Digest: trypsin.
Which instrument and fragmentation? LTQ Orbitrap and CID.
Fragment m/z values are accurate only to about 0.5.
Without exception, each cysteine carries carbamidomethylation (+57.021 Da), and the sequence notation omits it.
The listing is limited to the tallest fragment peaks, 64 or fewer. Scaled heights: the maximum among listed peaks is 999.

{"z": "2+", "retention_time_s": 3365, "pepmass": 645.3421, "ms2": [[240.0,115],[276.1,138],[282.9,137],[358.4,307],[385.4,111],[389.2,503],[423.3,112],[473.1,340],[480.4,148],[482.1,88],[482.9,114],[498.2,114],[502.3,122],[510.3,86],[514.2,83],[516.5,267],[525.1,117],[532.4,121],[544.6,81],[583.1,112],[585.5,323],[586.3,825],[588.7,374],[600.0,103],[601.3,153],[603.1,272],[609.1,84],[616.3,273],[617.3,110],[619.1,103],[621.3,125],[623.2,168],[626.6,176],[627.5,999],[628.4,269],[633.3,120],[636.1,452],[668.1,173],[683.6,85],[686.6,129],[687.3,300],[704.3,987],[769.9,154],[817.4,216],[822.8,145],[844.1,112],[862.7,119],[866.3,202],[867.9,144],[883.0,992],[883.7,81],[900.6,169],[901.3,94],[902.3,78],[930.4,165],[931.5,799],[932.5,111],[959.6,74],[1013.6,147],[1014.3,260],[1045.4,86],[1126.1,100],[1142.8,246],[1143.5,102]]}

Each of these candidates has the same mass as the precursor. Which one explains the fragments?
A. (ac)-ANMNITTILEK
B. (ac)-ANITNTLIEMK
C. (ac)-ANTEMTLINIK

Option A. How many b and y ions does each candidate match? 14 for A, 5 for B and 3 for C.

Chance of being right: 99%
Assignments: 276.1 (y2 +EK), 389.2 (y3 +L), 502.3 (y4 +I), 704.3 (y6 +TT), 817.4 (y7 +I), 931.5 (y8 +N), 588.7 (y10²⁺ +NM), 473.1 (b4), 586.3 (b5 +I), 687.3 (b6 +T), 901.3 (b8 +TI), 1014.3 (b9 +L), 1143.5 (b10 +E), 1045.4 (y9-NH3), 636.1 (prec-H2O²⁺), 932.5 (y8 13C)